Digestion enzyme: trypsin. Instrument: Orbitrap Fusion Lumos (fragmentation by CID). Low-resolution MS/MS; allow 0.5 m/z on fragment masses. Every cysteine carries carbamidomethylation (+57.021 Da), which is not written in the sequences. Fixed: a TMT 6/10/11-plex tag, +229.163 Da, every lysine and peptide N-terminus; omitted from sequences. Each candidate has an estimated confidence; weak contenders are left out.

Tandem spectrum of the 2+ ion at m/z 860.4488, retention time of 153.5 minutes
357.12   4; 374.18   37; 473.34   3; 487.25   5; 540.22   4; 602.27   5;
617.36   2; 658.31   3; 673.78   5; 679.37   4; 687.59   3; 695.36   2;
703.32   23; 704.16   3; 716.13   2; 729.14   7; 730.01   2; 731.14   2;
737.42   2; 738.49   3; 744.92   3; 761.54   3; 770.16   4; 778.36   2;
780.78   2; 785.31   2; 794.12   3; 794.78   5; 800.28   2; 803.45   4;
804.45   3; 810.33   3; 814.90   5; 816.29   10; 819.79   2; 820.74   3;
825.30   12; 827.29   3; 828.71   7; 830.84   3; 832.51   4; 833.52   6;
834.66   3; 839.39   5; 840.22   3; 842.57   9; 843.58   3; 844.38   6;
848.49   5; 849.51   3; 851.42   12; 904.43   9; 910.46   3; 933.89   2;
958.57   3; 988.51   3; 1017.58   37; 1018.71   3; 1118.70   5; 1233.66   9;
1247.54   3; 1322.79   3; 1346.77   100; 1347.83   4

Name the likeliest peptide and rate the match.
SGVSTATAITDIPSGN
Confidence in the match: confident, 99%

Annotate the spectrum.
y14+ or b12+ 1346.77
y4+ or b2+ 374.18
b9+ 1017.58
y7+ 703.32
precursor-H2O++ 851.42
y8+ 816.29
b8+ 904.43
b11+ 1233.66
b7+ 833.52
b10+ 1118.70
y5+ 487.25
y6+ 602.27
y4-NH3+ 357.12
y10+ 988.51
b9+ isotope 1018.71
b7+ isotope 834.66
b3+ 473.34
y13+ 1247.54
y7+ isotope 704.16